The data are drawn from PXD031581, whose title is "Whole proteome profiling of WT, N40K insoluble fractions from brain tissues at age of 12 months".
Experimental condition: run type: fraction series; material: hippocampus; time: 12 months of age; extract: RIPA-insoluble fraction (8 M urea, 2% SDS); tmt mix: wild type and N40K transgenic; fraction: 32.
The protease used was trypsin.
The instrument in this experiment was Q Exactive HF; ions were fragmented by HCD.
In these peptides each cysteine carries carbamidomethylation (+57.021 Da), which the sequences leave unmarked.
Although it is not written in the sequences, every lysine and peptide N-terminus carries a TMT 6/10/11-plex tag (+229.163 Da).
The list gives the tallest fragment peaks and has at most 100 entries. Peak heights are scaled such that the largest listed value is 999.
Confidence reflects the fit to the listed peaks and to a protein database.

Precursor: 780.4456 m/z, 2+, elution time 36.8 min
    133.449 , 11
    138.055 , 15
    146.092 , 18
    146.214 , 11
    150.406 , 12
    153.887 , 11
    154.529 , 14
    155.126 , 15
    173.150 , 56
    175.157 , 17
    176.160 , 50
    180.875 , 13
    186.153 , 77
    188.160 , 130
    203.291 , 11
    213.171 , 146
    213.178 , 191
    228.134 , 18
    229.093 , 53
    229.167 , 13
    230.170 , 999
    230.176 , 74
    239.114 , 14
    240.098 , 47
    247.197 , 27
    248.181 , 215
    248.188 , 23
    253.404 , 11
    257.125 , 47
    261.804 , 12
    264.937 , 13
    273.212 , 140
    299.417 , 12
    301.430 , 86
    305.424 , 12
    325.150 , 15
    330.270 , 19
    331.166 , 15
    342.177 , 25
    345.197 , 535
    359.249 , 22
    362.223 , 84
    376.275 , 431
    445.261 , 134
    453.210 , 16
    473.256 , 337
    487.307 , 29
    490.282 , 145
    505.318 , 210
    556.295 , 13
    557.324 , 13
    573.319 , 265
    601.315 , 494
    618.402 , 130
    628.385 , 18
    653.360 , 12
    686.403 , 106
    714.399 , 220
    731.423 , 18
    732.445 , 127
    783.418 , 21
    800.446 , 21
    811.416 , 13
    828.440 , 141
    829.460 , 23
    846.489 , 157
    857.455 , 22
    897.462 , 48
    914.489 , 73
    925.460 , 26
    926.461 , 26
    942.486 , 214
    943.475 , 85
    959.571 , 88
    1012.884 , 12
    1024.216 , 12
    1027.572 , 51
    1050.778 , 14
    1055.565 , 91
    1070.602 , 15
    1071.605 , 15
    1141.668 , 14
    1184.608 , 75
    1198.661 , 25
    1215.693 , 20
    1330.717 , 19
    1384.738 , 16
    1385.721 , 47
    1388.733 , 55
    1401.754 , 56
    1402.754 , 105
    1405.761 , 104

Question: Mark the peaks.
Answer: 228.134 -> int. LN | 229.093 -> int. NN | 230.170 -> cleaved tag | 257.125 -> int. QQ | 342.177 -> int. LNN | 345.197 -> b1 | 359.249 -> y1-NH3 | 376.275 -> y1 | 445.261 -> a2 | 473.256 -> b2 | 487.307 -> y2-H2O | 505.318 -> y2 | 573.319 -> a3 | 601.315 -> b3 | 618.402 -> y3 | 686.403 -> a4 | 714.399 -> b4 | 732.445 -> y4 | 800.446 -> a5 | 811.416 -> b5-NH3 | 828.440 -> b5 | 829.460 -> y5-NH3 | 846.489 -> y5 | 914.489 -> a6 | 925.460 -> b6-NH3 | 926.461 -> b6-NH3 M+1 | 942.486 -> b6 | 959.571 -> y6 | 1027.572 -> a7 | 1055.565 -> b7 | 1070.602 -> y7-NH3 | 1071.605 -> y7-NH3 M+1 | 1184.608 -> b8 | 1198.661 -> y8-NH3 | 1215.693 -> y8

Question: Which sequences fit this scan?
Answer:
1) DQQLNNLEK	very strong

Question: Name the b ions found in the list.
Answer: b1, b2, b3, b4, b5, b6, b7 and b8.